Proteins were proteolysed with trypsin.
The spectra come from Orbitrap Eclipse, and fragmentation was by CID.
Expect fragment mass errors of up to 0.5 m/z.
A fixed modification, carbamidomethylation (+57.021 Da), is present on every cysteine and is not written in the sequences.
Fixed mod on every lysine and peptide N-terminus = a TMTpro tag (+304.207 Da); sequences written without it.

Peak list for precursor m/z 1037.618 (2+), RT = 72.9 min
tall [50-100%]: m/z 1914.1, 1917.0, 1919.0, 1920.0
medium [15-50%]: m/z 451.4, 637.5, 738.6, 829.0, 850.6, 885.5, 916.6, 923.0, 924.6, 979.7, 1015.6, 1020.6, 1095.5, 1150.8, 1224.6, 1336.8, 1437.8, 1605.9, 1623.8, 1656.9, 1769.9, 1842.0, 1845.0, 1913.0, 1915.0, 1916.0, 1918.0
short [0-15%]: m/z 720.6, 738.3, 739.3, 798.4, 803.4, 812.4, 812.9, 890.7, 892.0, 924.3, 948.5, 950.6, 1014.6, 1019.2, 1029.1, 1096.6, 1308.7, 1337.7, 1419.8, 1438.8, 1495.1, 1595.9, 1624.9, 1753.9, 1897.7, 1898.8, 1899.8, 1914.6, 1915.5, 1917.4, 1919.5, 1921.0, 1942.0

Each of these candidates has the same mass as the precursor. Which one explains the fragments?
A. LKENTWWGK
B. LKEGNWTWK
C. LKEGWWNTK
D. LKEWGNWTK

The answer is B.

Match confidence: near certain, 99%
Peak assignments: 451.4: y1+, 637.5: y2+, 720.6: y3-H2O+, 738.6: y3+, 812.4: b8++, 829.0: y8++, 850.6: b2+, 924.6: y4+, 979.7: b3+, 1020.6: y5-H2O+, 1095.5: y6+, 1096.6: y6+ isotope, 1150.8: b5+, 1224.6: y7+, 1336.8: b6+, 1337.7: b6+ isotope, 1419.8: b7-H2O+, 1437.8: b7+, 1438.8: b7+ isotope, 1595.9: a8+, 1605.9: b8-H2O+, 1623.8: b8+, 1624.9: b8+ isotope, 1656.9: y8+